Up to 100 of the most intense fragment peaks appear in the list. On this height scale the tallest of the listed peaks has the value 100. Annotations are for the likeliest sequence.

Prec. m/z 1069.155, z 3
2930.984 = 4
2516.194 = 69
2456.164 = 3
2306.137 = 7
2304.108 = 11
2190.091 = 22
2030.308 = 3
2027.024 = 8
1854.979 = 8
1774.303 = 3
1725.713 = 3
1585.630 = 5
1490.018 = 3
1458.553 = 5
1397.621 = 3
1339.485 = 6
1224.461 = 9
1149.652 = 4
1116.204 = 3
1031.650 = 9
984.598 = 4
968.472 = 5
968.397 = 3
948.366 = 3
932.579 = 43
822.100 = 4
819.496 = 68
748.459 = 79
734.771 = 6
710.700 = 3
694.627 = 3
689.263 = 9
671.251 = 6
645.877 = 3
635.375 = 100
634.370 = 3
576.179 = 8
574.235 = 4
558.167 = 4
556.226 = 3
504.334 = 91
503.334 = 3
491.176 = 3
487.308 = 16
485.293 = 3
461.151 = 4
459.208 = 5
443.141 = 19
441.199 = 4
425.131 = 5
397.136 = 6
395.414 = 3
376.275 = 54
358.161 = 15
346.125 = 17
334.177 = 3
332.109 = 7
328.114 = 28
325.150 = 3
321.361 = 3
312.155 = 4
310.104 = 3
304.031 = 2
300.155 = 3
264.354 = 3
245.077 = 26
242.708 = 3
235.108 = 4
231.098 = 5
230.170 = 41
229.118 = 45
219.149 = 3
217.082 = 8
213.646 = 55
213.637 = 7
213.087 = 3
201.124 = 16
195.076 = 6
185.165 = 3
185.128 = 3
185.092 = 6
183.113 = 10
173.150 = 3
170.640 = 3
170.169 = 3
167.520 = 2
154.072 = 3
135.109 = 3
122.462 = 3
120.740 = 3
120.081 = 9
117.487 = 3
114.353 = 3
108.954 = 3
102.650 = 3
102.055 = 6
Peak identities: y1 (376.275); y2 (504.334); y3 (635.375); y4 (748.459); y5 (819.496); y6 (932.579); y7 (1031.650); y14 (1854.979); y16 (2027.024); y17 (2190.091); b2 (229.118); b3 (358.161); b4 (459.208); b5 (574.235); b6 (689.263); y2-NH3 (487.308); b4-H2O (441.199); b5-H2O (556.226); b6-H2O (671.251); a2 (201.124); int(DP-CO) (185.092); int(LA) (185.128); int(DP) (213.087); int(TD) (217.082); int(ET) (231.098); int(SF) (235.108); int(DE) (245.077); int(DDP) (328.114); int(TDD) (332.109); int(SFV) (334.177); int(DET) (346.125); int(DDPD) (443.141); int(DETD) (461.151); int(PDDY) (491.176); immonium E (102.055); immonium F (120.081); whole tag (230.170)
Candidate: LDETDDPDDYGDRESGC[+57.0215]SFVLALMQK[+229.1629] (99%)
Molecular formula: C132[13C]4H210N33[15N]O51S2 | Calculated mass: 3204.4430 Da | Share of listed intensity explained: 69% | Bond coverage: 15 of 25 | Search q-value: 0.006

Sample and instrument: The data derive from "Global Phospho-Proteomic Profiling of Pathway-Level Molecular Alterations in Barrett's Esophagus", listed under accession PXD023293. The specimen is from Homo sapiens. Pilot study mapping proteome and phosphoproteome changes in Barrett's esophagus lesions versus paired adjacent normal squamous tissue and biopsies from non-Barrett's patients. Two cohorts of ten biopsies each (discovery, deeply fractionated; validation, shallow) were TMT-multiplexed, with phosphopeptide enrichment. Sample conditions: material: esophageal biopsy; multiplexed: Barrett's esophagus, paired adjacent normal and non-Barrett's control biopsies. The protein sample was treated with trypsin for digestion. MS used: Q Exactive HF-X. Processing: isotope clusters collapsed and converted to charge 1; other peaks left as measured.